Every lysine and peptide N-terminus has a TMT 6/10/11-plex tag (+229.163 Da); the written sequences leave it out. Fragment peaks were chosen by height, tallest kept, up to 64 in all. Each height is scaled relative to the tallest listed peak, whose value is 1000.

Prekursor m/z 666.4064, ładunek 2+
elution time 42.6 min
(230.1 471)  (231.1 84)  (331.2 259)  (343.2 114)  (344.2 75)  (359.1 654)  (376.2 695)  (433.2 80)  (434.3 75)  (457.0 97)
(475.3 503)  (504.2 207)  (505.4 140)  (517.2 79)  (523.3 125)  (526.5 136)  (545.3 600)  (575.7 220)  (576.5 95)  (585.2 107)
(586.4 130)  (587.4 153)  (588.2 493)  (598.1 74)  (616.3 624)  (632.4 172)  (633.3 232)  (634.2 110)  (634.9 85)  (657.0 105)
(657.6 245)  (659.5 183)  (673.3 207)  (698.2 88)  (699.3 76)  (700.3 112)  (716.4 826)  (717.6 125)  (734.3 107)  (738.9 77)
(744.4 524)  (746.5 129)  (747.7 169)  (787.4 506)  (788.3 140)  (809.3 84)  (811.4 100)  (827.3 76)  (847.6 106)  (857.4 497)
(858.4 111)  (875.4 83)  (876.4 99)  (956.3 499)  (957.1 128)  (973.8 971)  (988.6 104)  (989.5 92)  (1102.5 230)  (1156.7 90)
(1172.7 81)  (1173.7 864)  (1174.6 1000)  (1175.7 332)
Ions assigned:
y1: 376.2
y2: 475.3
y4: 659.5
y5: 716.4
y6: 787.4
y7: 973.8
b1: 359.1
b2: 545.3
b3: 616.3
b4: 673.3
b5: 744.4
b6: 857.4
a1: 331.2
a2: 517.2
a3: 588.2
precursor-H2O 2+: 657.6
y5 M+1: 717.6
y6 M+1: 788.3
b6 M+1: 858.4
Best hit: EWAGALVK (0.99)
Modified residues: only the fixed ones | Theoretical neutral mass: 1330.8015 Da | Precursor error: -2.4 ppm | Bonds covered: 7 of 7 | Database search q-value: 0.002 | Protein: RB1-inducible coiled-coil protein 1 (RB1CC1, Q8TDY2) | Species: Homo sapiens | Stretches of unproven order: none

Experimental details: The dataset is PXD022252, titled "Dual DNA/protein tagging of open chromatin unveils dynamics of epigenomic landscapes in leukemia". The specimen is from Homo sapiens. Sample details: material: nuclear lysate; extract: streptavidin enrichment of biotin-tagged chromatin proteins. The proteins underwent trypsin digestion. The measurements used LTQ Orbitrap as the mass spectrometer and CID for fragmentation. MS2 resolution: low (0.5 m/z tolerance).